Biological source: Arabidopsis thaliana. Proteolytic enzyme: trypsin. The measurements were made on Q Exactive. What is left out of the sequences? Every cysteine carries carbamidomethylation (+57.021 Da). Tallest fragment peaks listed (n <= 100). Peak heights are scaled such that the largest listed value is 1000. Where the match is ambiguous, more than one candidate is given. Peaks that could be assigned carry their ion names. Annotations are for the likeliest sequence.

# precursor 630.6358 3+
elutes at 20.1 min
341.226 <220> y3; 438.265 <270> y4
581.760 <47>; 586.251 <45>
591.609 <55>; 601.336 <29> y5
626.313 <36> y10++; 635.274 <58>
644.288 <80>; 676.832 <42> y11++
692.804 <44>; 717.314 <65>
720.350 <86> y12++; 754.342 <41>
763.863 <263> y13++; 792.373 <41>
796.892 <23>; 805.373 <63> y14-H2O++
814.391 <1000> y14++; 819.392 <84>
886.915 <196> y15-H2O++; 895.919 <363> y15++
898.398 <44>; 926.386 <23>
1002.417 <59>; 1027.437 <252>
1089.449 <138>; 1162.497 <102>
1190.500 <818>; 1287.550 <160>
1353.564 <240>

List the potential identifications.
VYTSSTSYRDEYPPPK, 0.99

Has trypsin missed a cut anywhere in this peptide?
The chain stayed uncut after R9, which makes 1.